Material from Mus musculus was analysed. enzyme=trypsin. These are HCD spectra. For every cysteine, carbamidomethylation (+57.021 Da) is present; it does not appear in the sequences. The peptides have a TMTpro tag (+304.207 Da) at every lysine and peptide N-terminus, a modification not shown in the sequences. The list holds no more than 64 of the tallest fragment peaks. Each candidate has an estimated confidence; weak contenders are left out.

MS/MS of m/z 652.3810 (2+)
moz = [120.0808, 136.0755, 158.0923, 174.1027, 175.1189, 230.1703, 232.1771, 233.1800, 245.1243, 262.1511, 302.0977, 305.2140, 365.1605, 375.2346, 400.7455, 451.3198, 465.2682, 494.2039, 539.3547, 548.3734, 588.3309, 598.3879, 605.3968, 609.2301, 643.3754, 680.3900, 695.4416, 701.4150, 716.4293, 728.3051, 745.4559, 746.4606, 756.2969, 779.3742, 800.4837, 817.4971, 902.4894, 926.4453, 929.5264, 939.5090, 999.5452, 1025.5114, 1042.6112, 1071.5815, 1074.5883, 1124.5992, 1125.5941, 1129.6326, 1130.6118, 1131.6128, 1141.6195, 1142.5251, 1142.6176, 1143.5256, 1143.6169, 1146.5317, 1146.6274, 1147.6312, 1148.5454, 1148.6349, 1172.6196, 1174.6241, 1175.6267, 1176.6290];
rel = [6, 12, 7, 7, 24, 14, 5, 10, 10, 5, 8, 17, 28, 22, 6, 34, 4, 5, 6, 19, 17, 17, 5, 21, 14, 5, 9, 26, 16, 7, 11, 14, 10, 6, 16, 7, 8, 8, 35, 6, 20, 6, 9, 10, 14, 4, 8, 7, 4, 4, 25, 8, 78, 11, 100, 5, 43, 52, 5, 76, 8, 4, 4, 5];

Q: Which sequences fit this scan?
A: PGEIVEISR
Estimated probability: 99%

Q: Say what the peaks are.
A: y1-NH3 158.09, y1 175.12, y2-NH3 245.12, y2 262.15, tag ion 305.21, y3 375.23, b3 588.33, precursor-H2O++ 643.38, b4 701.42, y6 716.43, b5 800.48, y8 902.49, b6 929.53, b7 1042.61, b8 1129.63

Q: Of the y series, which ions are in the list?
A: y1, y2, y3, y6 and y8.

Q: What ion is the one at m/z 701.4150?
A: Peak m/z 701.4150 -> b4: the first 4 residues (PGEI), charge 1+.

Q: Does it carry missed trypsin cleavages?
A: No site was missed.